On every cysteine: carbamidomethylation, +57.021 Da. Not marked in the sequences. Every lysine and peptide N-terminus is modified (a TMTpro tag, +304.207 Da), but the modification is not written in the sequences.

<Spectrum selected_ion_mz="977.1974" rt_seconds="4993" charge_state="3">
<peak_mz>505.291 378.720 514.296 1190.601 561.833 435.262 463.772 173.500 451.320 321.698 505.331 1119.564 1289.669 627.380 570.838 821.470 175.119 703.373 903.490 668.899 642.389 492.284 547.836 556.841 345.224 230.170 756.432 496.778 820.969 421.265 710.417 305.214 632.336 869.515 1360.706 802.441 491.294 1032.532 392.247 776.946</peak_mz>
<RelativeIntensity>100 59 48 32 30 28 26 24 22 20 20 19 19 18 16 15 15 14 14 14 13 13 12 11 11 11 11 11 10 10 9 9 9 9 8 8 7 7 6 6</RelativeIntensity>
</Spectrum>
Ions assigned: y1 = 175.119, tag ion = 305.214, b3++ = 321.698, y3 = 345.224, b4++ = 378.720, b1 = 392.247, b5++ = 435.262, b6++ = 463.772, b7-H2O++ = 505.291, b2 = 505.331, b7++ = 514.296, b8-H2O++ = 561.833, b8++ = 570.838, b9++ = 627.380, y6 = 632.336, b3 = 642.389, b10-H2O++ = 668.899, y7 = 703.373, b4 = 756.432, y8 = 802.441, b13++ = 820.969, b13++ 13C = 821.470, b5 = 869.515, y9 = 903.490, y10 = 1032.532, y11 = 1119.564, y12 = 1190.601, y13 = 1289.669, y14 = 1360.706
Peptide: SIHNLGTILTTNAVASETVATGEGLR
P(correct): 99%
Chemical formula: C119[13C]7H214N34[15N]2O43
Error: -4.7 ppm
Matched intensity: 82%
Backbone bonds with an ion: 20 of 25
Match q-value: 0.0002
Measured neutral mass: 2928.570 Da
Order not fixed by the main ion series: T10-N12, T21-E23, G24-L25

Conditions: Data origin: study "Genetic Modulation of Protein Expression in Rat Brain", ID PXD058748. The sample was obtained from Rattus norvegicus. The sample: material: whole brain. Digest: trypsin. Recorded with HCD fragmentation (instrument: Orbitrap Fusion).